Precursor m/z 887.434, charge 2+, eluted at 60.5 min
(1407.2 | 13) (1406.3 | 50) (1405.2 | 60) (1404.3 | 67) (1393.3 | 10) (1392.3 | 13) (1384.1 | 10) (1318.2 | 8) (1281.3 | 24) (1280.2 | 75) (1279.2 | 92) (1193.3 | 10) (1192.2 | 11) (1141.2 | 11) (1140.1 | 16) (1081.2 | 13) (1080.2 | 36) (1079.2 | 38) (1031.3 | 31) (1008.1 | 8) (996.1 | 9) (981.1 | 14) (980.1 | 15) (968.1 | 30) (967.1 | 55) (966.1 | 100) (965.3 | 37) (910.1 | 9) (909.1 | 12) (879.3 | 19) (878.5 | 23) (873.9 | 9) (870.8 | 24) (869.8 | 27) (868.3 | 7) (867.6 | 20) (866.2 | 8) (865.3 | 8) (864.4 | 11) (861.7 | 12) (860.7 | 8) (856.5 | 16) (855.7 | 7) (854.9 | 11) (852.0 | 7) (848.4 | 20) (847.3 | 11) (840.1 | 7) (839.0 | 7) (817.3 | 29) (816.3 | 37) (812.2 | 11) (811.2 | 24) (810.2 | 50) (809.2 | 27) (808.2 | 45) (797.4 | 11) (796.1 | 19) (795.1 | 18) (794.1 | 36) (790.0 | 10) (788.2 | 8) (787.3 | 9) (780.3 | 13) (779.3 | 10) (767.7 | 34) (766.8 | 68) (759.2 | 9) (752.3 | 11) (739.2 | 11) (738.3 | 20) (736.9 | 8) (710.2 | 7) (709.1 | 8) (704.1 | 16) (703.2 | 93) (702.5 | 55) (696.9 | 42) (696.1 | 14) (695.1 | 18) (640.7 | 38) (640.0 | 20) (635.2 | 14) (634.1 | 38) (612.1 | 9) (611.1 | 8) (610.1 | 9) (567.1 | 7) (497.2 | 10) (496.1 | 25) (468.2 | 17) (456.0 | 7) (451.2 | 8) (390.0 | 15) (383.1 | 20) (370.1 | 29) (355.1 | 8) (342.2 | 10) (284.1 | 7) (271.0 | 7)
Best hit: AAVGAPDILGDC[Carbamidomethyl]PFSQR
Probability: 99%
PTMs: carbamidomethylation on C12
Molecular formula: C76H120N22O25S
Calculated monoisotopic mass: 1772.8516 Da
Cleavages seen: 11 of 16
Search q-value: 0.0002
Precursor neutral mass: 1772.853 Da
Stretches of unproven order: P6-I8, P13-F14, S15-R17
Fragment annotation: y8 = 966.1, y12++ = 703.2, y14++ = 766.8, y12 = 1404.3, y12 iso1 = 1405.2, y8 iso1 = 967.1, b9 = 808.2, y5 = 634.1, y9 = 1079.2, y15++ = 816.3, y6 = 794.1, b5 = 370.1, b9 iso1 = 809.2, parent-H2O++ = 878.5, y13++ = 738.3, b8 = 695.1, y6 iso1 = 795.1, y3 = 390.0, y5 iso1 = 635.2, y7 = 909.1, b10-H2O = 847.3, y7 iso1 = 910.1, a4 = 271.0, y16++ = 852.0

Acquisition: Enzyme: trypsin. Peptide fragmentation: CID. Expect fragment mass errors of up to 0.5 m/z.